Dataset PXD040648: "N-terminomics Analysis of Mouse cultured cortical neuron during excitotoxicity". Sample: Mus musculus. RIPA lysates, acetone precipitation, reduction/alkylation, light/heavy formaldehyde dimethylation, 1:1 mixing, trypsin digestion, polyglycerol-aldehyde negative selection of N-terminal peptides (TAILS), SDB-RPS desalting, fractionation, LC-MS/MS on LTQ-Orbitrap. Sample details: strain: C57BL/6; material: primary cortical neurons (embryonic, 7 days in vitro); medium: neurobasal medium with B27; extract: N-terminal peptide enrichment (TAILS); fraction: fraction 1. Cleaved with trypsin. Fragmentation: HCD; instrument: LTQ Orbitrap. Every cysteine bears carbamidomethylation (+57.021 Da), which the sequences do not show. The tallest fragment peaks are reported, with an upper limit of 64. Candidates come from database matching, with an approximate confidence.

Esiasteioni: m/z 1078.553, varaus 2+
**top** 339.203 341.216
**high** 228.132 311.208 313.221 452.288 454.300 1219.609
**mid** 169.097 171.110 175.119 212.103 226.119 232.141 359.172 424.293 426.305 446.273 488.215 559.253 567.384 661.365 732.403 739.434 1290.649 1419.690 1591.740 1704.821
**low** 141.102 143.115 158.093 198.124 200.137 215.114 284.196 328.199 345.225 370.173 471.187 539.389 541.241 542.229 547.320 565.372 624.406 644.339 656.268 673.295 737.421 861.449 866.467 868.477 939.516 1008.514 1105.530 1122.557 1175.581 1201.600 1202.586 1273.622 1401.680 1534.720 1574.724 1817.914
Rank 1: none found
Observed mass: 2155.091 Da